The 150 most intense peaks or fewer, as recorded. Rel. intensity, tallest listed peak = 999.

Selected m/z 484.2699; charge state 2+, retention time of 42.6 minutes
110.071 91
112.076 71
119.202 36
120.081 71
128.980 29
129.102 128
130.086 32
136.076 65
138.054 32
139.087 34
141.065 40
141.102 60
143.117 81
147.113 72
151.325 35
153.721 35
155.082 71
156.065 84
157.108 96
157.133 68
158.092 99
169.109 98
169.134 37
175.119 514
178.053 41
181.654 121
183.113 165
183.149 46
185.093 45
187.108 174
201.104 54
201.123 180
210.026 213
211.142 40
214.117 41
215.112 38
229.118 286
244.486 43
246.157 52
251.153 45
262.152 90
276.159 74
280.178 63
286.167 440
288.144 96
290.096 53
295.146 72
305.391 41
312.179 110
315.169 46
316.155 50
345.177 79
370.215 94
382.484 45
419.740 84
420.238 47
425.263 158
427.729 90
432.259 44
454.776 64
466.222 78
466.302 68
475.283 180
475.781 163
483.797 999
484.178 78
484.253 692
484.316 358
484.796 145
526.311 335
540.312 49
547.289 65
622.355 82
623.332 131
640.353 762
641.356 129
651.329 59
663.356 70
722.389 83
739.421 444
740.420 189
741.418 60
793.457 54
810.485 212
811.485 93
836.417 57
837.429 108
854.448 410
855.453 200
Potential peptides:
  LDVNTLHR, 99%
Formula: C41H70N14O13
Mass error: +0.6 ppm
Bond coverage: 7 of 7
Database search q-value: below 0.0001
Residues the ladder does not order: none
Fragment assignments:
110.071 imm(H)
157.108 y1-H2O
158.092 y1-NH3
175.119 y1
201.123 a2
214.117 VN internal
229.118 b2
251.153 LH internal
312.179 y2
315.169 VNT internal
370.215 y6++
425.263 y3
427.729 y7++
526.311 y4
623.332 y5-NH3
640.353 y5
641.356 y5 13C
722.389 y6-NH3
739.421 y6
740.420 y6 13C
741.418 y6 13C2
837.429 y7-NH3
854.448 y7
855.453 y7 13C

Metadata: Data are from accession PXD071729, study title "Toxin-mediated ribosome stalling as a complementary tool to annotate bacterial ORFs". Derived from Mycobacterium tuberculosis H37Rv. The digesting enzyme was trypsin. The peptides were measured on Orbitrap Eclipse.